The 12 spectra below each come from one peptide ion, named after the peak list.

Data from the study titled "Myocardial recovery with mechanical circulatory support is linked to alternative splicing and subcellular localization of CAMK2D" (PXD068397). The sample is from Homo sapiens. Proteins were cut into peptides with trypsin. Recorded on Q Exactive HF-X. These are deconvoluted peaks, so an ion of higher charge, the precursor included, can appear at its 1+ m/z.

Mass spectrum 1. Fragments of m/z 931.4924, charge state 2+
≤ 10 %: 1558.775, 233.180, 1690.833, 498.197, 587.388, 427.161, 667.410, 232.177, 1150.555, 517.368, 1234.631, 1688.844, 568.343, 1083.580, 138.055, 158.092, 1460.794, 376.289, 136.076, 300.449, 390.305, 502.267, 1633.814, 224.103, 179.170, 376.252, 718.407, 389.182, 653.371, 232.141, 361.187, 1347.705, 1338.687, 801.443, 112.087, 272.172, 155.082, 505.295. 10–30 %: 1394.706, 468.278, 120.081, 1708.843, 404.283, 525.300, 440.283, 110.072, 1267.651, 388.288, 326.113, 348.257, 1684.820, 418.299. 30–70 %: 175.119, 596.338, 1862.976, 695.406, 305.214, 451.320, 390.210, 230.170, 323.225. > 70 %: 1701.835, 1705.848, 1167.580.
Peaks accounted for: 175.119 y1 +R; 390.210 y4 +GGT; 1167.580 y11; 1394.706 y14 +GAV; 468.278 b1 +[TMTpro]-Y; 525.300 b2 +G; 596.338 b3 +A; 695.406 b4 +V; 1083.580 b8; 158.092 y1-NH3; 1150.555 y11-NH3; 440.283 a1; 568.343 a3; 667.410 a4; 389.182 internal-PSGF; 502.267 internal-PSGFI; 112.087 R-NH3 immonium; 120.081 F immonium; 136.076 Y immonium; 305.214 cleaved tag
Top hit: [TMTpro]-YGAVPSGFIFEGGTR (confidence 0.99)

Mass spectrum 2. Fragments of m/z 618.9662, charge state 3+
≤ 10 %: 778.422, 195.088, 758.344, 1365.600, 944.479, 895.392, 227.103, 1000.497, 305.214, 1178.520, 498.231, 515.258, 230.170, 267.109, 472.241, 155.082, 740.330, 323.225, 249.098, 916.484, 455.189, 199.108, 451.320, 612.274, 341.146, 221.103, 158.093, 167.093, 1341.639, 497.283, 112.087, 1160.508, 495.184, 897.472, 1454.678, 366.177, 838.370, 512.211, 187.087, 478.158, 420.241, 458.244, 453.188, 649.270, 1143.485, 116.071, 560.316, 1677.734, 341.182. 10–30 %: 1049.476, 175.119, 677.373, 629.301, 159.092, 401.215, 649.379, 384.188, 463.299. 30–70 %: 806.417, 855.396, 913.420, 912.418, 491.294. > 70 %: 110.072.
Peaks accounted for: 175.119 y1 +R; 401.215 y3 +PE; 515.258 y4 +N; 629.301 y5 +N; 758.344 y6 +E; 855.396 y7 +P; 912.418 y8 +G; 1049.476 y9 +H; 1178.520 y10 +E; 491.294 b1 +[TMTpro]-W; 677.373 b2 +W; 806.417 b3 +E; 472.241 b4 2+ +H; 1000.497 b5 +G; 1454.678 b9; 158.093 y1-NH3; 384.188 y3-NH3; 498.231 y4-NH3; 612.274 y5-NH3; 740.330 y6-H2O; 838.370 y7-NH3; 895.392 y8-NH3; 1160.508 y10-H2O; 463.299 a1; 649.379 a2; 778.422 a3; 155.082 internal-GP; 167.093 internal-HG-CO; 195.088 internal-HG; 199.108 internal-PE-CO; 227.103 internal-PE; 249.098 internal-EH-H2O; 267.109 internal-EH; 341.146 internal-PEN; 453.188 internal-WEH; 455.189 internal-PENN; 110.072 H immonium; 112.087 R-NH3 immonium; 159.092 W immonium; 305.214 cleaved tag
Top hit: [TMTpro]-WWEHGPENNPER (confidence 0.99)

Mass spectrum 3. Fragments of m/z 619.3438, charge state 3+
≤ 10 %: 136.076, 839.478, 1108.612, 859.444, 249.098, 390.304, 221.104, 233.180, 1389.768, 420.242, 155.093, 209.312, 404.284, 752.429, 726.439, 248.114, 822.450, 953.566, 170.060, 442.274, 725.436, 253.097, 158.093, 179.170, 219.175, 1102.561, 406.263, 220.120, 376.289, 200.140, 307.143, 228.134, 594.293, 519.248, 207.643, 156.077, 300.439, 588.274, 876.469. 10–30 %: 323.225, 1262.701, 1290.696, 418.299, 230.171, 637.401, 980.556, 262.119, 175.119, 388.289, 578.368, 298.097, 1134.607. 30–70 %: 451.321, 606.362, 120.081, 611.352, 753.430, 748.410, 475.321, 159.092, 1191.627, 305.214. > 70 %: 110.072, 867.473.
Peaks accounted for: 451.321 y1 +K[TMTpro]; 611.352 y2 +C[Carbamidomethyl]; 748.410 y3 +H; 876.469 y4 +Q; 418.299 b1 +[TMTpro]-L; 475.321 b2 +G; 606.362 b3 +M; 753.430 b4 +F; 867.473 b5 +N; 980.556 b6 +I; 1108.612 b7 +Q; 859.444 y4-NH3; 390.304 a1; 578.368 a3; 725.436 a4; 839.478 a5; 200.140 internal-NI-CO; 228.134 internal-NI; 262.119 internal-FN; 298.097 internal-HC[Carbamidomethyl]; 110.072 H immonium; 120.081 F immonium; 305.214 cleaved tag
Top hit: [TMTpro]-LGMFNIQHC[Carbamidomethyl]K[TMTpro] (confidence 0.99)

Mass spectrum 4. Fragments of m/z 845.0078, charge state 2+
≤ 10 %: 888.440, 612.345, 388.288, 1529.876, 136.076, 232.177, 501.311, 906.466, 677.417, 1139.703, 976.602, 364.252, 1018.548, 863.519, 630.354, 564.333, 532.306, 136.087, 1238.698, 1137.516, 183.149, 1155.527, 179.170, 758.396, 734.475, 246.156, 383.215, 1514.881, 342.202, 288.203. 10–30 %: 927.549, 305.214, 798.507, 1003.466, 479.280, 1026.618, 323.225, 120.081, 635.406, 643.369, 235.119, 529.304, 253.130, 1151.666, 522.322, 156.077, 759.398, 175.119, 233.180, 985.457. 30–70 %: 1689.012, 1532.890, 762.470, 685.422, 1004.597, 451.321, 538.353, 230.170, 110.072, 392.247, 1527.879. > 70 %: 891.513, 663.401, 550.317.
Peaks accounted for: 451.321 y1 +K[TMTpro]; 538.353 y2 +S; 685.422 y3 +F; 798.507 y4 +I; 927.549 y5 +E; 1026.618 y6 +V; 1139.703 y7 +I; 392.247 b1 +[TMTpro]-S; 479.280 b2 +S; 550.317 b3 +A; 663.401 b4 +I; 762.470 b5 +V; 891.513 b6 +E; 1004.597 b7 +I; 1151.666 b8 +F; 1238.698 b9 +S; 532.306 b3-H2O; 364.252 a1; 522.322 a3; 635.406 a4; 734.475 a5; 863.519 a6; 976.602 a7; 1689.012 precursor; 342.202 internal-IVE; 120.081 F immonium; 305.214 cleaved tag
Top hit: [TMTpro]-SSAIVEIFSK[TMTpro] (confidence 0.99)

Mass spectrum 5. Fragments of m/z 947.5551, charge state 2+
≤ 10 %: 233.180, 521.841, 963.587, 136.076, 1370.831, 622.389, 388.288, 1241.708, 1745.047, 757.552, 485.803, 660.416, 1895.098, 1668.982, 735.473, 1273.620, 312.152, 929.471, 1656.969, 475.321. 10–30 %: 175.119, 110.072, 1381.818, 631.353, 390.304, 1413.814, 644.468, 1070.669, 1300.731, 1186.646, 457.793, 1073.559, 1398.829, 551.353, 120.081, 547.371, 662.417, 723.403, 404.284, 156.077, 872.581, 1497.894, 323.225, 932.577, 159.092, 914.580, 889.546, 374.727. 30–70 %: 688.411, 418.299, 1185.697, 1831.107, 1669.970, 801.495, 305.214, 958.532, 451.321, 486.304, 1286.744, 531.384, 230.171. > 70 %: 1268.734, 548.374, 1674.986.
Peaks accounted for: 175.119 y1 +R; 418.299 b1 +[TMTpro]-L; 531.384 b2 +L; 644.468 b3 +L; 757.552 b4 +L; 872.581 b5 +D; 958.532 y9-CH4SO; 1073.559 y10-CH4SO; 1186.646 y11-CH4SO; 390.304 a1; 305.214 cleaved tag
Top hit: [TMTpro]-LLLLDTVTM[Oxidation]QVTAR (confidence 0.90)

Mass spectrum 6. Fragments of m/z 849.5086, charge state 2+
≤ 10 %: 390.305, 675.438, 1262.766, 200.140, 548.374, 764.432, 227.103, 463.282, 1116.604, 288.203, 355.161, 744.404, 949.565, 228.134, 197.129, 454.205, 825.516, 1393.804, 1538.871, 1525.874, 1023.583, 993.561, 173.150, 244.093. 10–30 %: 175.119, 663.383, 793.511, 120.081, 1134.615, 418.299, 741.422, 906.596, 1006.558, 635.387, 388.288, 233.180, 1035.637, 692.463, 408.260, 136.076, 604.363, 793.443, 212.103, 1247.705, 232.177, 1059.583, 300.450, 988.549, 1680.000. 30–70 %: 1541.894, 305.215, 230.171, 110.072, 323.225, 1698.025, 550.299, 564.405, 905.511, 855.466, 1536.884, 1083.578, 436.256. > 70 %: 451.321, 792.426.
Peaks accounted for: 451.321 y1 +K[TMTpro]; 564.405 y2 +L; 692.463 y3 +Q; 793.511 y4 +T; 906.596 y5 +L; 1035.637 y6 +E; 1262.766 y8 +NI; 436.256 b1 +[TMTpro]-M; 550.299 b2 +N; 663.383 b3 +I; 792.426 b4 +E; 905.511 b5 +L; 1006.558 b6 +T; 1134.615 b7 +Q; 1247.705 b8 +L; 675.438 y3-NH3; 988.549 b6-H2O; 1116.604 b7-H2O; 408.260 a1; 635.387 a3; 764.432 a4; 1698.025 precursor; 305.215 cleaved tag
Top hit: [TMTpro]-MNIELTQLK[TMTpro] (confidence 0.99)

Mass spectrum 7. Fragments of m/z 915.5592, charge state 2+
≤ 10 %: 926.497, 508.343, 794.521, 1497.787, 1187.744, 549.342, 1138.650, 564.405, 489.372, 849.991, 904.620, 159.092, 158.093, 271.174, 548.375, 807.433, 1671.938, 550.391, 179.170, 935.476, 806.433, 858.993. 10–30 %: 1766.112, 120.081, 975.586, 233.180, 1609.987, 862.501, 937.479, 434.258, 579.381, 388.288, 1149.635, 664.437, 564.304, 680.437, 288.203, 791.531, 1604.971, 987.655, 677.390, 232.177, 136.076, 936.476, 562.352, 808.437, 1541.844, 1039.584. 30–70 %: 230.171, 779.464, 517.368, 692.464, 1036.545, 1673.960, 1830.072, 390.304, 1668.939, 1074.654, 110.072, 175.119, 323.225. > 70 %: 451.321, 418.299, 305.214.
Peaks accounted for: 451.321 y1 +K[TMTpro]; 579.381 y2 +Q; 692.464 y3 +L; 791.531 y4 +V; 904.620 y5 +L; 418.299 b1 +[TMTpro]-L; 517.368 b2 +V; 664.437 b3 +F; 779.464 b4 +D; 926.497 b5 +M[Oxidation]; 1039.584 b6 +L; 1138.650 b7 +V; 562.352 y2-NH3; 987.655 y6-CH4SO; 862.501 b5-CH4SO; 975.586 b6-CH4SO; 1074.654 b7-CH4SO; 1187.744 b8-CH4SO; 390.304 a1; 489.372 a2; 120.081 F immonium; 305.214 cleaved tag
Top hit: [TMTpro]-LVFDM[Oxidation]LVLQK[TMTpro] (confidence 0.99)

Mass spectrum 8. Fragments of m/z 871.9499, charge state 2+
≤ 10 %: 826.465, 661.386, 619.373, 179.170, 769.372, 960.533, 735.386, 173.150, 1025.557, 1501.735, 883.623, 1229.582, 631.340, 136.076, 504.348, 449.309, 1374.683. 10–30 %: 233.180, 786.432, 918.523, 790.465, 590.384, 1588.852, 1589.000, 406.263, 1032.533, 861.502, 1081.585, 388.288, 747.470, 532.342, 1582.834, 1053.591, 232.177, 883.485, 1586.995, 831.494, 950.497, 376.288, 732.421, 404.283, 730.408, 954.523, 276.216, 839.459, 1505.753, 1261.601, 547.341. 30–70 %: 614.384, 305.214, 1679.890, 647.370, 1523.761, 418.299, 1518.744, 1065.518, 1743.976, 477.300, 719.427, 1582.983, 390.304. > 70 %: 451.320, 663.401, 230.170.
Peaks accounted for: 451.320 y1 +K[TMTpro]; 614.384 y2 +Y; 786.432 y4 +GD; 418.299 b1 +[TMTpro]-L; 532.342 b2 +N; 647.370 b3 +D; 1032.533 y6-CH4SO; 1261.601 y8-CH4SO; 730.408 b4-CH4SO; 950.497 b6-CH4SO; 1065.518 b7-CH4SO; 390.304 a1; 504.348 a2; 619.373 a3; 136.076 Y immonium; 305.214 cleaved tag
Top hit: [TMTpro]-LNDM[Oxidation]YGDYK[TMTpro] (confidence 0.99)

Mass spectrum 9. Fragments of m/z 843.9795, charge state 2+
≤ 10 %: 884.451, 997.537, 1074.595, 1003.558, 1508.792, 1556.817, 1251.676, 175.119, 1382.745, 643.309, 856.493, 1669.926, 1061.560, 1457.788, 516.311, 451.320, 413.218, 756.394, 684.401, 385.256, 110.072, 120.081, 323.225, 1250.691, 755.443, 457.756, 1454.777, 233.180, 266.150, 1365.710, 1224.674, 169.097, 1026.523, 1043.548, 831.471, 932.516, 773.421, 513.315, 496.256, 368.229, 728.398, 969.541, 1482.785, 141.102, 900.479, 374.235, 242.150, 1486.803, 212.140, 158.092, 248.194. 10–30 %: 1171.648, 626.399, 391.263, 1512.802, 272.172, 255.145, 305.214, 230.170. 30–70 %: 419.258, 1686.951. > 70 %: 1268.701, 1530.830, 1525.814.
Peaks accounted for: 175.119 y1 +R; 272.172 y2 +P; 385.256 y3 +L; 513.315 y4 +Q; 626.399 y5 +L; 755.443 y6 +E; 856.493 y7 +T; 1003.558 y8 +F; 1074.595 y9 +A; 1171.648 y10 +P; 1268.701 y11 +P; 419.258 b1 +[TMTpro]-N; 516.311 b2 +P; 684.401 b4 +PA; 831.471 b5 +F; 932.516 b6 +T; 1061.560 b7 +E; 158.092 y1-NH3; 255.145 y2-NH3; 368.229 y3-NH3; 1250.691 y11-H2O; 1251.676 y11-NH3; 1043.548 b7-H2O; 391.263 a1; 1686.951 precursor; 141.102 internal-PA-CO; 169.097 internal-PA; 242.150 internal-LQ; 266.150 internal-PPA; 413.218 internal-PPAF; 643.309 internal-PPAFTE; 120.081 F immonium; 305.214 cleaved tag
Top hit: [TMTpro]-NPPAFTELQLPR (confidence 0.99)

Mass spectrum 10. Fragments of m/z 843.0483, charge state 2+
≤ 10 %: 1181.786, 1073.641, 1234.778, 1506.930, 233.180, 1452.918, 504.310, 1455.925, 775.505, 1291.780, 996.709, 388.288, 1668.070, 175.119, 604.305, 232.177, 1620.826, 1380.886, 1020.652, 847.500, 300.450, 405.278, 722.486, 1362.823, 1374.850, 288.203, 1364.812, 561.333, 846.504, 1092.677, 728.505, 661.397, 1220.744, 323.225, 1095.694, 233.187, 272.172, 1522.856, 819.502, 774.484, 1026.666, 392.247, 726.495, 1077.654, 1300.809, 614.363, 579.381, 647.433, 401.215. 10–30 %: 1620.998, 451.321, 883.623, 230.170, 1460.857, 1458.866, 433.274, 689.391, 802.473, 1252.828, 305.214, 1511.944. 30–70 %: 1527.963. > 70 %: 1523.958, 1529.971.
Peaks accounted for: 451.321 y1 +K[TMTpro]; 883.623 y2 +K[TMTpro]; 996.709 y3 +I; 1181.786 y5 +GQ; 1252.828 y6 +A; 433.274 b1 +[TMTpro]-Q; 504.310 b2 +A; 561.333 b3 +G; 689.391 b4 +Q; 802.473 b5 +I; 1234.778 b6 +K[TMTpro]; 405.278 a1; 661.397 a4; 774.484 a5; 305.214 cleaved tag
Top hit: [TMTpro]-QAGQIK[TMTpro]K[TMTpro] (confidence 0.99)

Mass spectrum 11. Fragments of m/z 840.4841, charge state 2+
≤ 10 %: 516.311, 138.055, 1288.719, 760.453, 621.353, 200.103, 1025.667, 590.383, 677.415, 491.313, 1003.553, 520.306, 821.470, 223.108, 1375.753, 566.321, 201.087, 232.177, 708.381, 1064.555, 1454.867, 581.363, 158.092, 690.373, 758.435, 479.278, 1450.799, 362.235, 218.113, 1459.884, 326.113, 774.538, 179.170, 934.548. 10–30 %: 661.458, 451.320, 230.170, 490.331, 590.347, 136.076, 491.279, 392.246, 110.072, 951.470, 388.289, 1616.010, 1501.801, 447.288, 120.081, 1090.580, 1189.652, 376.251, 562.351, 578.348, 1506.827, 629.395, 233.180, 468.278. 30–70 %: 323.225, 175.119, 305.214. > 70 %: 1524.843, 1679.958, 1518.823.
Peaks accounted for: 175.119 y1 +R; 1003.553 y10; 1090.580 y11 +S; 1189.652 y12 +V; 1288.719 y13 +V; 392.246 b1 +[TMTpro]-S; 491.313 b2 +V; 590.383 b3 +V; 677.415 b4 +S; 821.470 b6 +GS; 934.548 b7 +I; 158.092 y1-NH3; 1679.958 precursor; 305.214 cleaved tag
Top hit: [TMTpro]-SVVSGSINTVLGSR (confidence 0.90)

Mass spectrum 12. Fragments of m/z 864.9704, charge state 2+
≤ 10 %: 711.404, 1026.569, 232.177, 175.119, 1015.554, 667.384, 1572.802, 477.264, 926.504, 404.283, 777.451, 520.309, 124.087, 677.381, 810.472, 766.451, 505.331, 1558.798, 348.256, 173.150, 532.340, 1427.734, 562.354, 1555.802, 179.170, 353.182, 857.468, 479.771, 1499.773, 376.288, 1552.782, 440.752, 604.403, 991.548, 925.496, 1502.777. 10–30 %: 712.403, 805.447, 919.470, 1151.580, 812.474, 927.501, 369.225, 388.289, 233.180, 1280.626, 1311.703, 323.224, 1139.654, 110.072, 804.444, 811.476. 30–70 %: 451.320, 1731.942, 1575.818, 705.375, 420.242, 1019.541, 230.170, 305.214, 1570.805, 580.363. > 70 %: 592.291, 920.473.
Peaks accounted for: 451.320 y1 +K[TMTpro]; 580.363 y2 +E; 711.404 y3 +M; 810.472 y4 +V; 925.496 y5 +D; 420.242 b1 +[TMTpro]-D; 477.264 b2 +G; 592.291 b3 +D; 705.375 b4 +I; 804.444 b5 +V; 919.470 b6 +D; 562.354 y2-H2O; 677.381 a4; 305.214 cleaved tag
Top hit: [TMTpro]-DGDIVDVMEK[TMTpro] (confidence 0.99)